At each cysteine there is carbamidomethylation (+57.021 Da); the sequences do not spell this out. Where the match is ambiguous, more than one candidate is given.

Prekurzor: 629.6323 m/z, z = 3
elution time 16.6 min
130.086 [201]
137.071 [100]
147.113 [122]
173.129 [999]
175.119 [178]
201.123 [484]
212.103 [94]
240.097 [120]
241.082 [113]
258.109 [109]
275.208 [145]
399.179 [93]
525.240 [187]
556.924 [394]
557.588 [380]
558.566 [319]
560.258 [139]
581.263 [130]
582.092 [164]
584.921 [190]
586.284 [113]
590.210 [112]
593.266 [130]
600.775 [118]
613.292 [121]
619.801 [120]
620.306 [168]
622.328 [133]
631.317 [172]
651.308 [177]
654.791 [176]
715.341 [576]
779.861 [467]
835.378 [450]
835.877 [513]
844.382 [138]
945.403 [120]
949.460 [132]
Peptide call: SLQEGATGGHSCPQAMKK - 0.90
Formula: C76H127N25O27S2
Monoisotopic mass: 1885.8775 Da
Mass error: -1.3 ppm
Share of listed intensity explained: 54%
Backbone bonds with an ion: 7 of 17
Measured neutral mass: 1885.875 Da
Order not shown by the fragments: S1-L2, G5-A6, T7-H10, S11-M16
Ions assigned:
a2+: 173.129
y14++: 715.341
y16-NH3++ isotope: 835.877
b2+: 201.123
y15++: 779.861
y16-NH3++: 835.378
y1-NH3+: 130.086
y12++: 651.308
y2+: 275.208
y8+: 949.460
y1+: 147.113
int(QE-H2O): 240.097
b6+: 586.284
int(QE): 258.109

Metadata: The study's record names Homo sapiens and Mus musculus. Conditions of this sample: strain: hiPSC-derived induced neurons; material: induced neurons; time: 3 weeks; extract: postsynaptic density fraction. The peptides come from proteins digested with trypsin. Fragmentation was carried out by HCD, with Q Exactive as the instrument.